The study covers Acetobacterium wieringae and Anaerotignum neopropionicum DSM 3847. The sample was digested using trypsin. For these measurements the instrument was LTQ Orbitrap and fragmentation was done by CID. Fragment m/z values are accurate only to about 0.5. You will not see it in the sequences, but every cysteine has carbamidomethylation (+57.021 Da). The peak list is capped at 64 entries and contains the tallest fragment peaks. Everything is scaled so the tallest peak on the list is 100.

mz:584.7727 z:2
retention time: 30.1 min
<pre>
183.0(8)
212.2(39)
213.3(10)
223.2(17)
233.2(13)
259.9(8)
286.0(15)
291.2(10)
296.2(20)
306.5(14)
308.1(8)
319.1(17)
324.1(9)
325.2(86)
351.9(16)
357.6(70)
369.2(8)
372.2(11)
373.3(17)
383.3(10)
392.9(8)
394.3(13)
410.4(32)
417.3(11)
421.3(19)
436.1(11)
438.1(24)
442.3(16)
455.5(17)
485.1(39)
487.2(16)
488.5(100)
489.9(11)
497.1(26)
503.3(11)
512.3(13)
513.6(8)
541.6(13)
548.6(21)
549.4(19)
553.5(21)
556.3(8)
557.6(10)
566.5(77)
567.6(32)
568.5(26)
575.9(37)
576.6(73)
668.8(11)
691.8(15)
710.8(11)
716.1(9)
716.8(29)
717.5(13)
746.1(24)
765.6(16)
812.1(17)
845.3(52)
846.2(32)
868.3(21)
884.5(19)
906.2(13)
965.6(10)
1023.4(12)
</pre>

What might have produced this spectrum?
CYELDMPIK (95%)

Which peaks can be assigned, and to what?
488.5 y4, 566.5 b4, 357.6 y3, 575.9 prec-H2O++, 567.6 b4 13C, 324.1 b2

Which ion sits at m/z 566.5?
The identity of the m/z 566.5 peak is b4: the first 4 residues (CYEL), charge 1+.

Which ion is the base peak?
m/z 488.5 is y4: the last 4 residues (MPIK), charge 1+.

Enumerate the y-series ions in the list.
y3 and y4.